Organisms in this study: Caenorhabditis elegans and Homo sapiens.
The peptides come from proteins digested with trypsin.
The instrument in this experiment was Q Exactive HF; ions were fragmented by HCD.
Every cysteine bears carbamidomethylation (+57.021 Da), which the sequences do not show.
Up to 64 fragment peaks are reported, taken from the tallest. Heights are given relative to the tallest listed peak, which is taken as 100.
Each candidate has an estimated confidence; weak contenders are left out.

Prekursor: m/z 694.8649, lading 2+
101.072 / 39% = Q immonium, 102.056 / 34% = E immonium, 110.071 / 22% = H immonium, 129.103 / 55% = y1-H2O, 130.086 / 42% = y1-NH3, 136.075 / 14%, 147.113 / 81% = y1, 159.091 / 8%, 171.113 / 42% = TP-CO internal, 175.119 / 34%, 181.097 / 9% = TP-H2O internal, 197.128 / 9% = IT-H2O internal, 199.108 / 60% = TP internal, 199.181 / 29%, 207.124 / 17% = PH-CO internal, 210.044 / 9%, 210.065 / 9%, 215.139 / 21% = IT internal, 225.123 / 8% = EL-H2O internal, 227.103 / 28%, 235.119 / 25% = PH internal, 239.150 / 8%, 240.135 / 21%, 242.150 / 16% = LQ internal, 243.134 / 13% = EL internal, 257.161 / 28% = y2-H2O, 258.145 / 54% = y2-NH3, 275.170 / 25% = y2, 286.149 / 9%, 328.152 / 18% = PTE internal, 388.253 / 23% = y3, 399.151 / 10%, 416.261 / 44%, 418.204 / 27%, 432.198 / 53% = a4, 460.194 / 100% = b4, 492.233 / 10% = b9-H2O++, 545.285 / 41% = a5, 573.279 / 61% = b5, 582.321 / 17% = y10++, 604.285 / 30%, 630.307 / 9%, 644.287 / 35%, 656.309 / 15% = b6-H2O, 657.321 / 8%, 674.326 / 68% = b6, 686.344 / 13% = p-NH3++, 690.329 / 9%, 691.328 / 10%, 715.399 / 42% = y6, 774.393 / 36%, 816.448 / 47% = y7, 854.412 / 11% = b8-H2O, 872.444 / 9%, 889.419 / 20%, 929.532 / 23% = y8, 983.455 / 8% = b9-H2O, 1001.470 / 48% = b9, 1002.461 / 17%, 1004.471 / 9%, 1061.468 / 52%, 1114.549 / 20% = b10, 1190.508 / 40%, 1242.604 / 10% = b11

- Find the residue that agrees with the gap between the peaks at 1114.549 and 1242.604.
  The peaks are 128.055 apart, matching glutamine (Q) with residue mass 128.059.

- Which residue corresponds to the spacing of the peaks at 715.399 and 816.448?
  Subtraction gives 101.049, which matches the residue mass of threonine (T) (101.048).

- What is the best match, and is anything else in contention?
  {"(pyro)-QNPHITPTELQK": "99%"}

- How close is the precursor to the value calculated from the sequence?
  Theoretical m/z 694.8621; mass error +4.1 ppm.

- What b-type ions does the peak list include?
  b4, b5, b6, b9, b10 and b11.